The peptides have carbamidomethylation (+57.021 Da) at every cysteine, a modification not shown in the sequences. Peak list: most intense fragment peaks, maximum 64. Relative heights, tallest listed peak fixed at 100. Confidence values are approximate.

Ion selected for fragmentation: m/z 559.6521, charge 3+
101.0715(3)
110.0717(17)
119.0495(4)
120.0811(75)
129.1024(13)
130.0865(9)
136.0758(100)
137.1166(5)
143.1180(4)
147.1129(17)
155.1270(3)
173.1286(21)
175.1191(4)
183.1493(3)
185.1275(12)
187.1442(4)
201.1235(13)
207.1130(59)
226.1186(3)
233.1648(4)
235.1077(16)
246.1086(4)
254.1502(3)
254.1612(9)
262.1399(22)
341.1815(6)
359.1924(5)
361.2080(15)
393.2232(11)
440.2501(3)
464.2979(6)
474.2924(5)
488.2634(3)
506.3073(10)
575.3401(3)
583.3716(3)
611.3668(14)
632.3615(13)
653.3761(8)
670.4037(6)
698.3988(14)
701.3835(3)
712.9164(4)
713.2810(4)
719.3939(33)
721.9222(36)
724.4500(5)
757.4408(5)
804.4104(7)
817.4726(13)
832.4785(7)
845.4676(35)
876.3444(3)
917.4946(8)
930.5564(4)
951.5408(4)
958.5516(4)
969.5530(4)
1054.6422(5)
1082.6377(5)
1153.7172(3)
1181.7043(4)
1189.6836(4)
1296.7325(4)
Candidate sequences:
1. YAPRPIFISGTIVDK, high, 99%
Formula: C79H125N19O21
Theoretical neutral mass: 1675.9297 Da
Precursor error: +2.8 ppm
Backbone bonds with an ion: 12 of 14
From protein: Methionine synthase (MTR, Q99707)
Position in protein: 217-231
Species: Homo sapiens
Measured neutral mass: 1675.934 Da
Stretches of unproven order: P3-R4, P5-I6
Assigned peaks: 120.0811 [immonium F], 129.1024 [y(1)-H2O], 130.0865 [y(1)-NH3], 136.0758 [immonium Y], 147.1129 [y(1)], 173.1286 [int IS-CO], 201.1235 [int IS], 207.1130 [a(2)], 235.1077 [b(2)], 246.1086 [int SGT], 254.1612 [int PR], 262.1399 [y(2)], 359.1924 [int ISGT], 361.2080 [y(3)], 464.2979 [int PRPI], 474.2924 [y(4)], 488.2634 [b(4)], 575.3401 [y(5)], 611.3668 [int PRPIF], 632.3615 [y(6)], 670.4037 [a(6)], 698.3988 [b(6)], 701.3835 [y(7)-H2O], 712.9164 [y(13)-H2O(2+)], 719.3939 [y(7)], 721.9222 [y(13)(2+)], 724.4500 [int PRPIFI], 757.4408 [y(14)(2+)], 817.4726 [a(7)], 832.4785 [y(8)], 845.4676 [b(7)], 930.5564 [a(8)], 958.5516 [b(8)], 1189.6836 [y(11)]

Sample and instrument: Derived from Homo sapiens. Sample conditions: strain: HEK293; material: cells; method: SILAC labelling; fraction: 03. enzyme=trypsin. MS2 fragmentation method: HCD.